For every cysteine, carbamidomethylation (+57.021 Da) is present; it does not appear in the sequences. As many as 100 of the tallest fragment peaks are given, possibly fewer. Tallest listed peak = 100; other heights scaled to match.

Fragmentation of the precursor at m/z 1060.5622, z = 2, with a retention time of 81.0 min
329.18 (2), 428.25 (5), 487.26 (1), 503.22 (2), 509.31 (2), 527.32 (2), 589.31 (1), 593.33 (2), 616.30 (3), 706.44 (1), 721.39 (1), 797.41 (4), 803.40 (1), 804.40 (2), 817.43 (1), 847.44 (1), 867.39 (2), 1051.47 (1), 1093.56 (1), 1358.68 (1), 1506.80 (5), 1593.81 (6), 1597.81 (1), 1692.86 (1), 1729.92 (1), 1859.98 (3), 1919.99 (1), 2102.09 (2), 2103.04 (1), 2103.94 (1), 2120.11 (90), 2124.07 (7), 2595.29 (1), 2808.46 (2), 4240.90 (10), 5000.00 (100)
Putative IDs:
1. TVQVVPHITDAIQEWVER: 90%
Theoretical neutral mass: 2119.1062 Da
Precursor mass error: +1.7 ppm
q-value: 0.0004
Observed mass: 2119.110 Da
Order not fixed by the main ion series: T1-V2, P6-E14, W15-R18
Ions assigned:
589.31 → y4
1593.81 → y13
797.41 → y13^2+
1692.86 → y14
1919.99 → y16
329.18 → b3
428.25 → b4
527.32 → b5
509.31 → b5-H2O
2120.11 → precursor

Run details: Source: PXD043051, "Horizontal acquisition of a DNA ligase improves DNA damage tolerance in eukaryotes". Species of origin: Adineta vaga. Experimental condition: material: whole animal soluble protein extract. The proteins had been digested by trypsin. Note that the instrument was timsTOF Pro.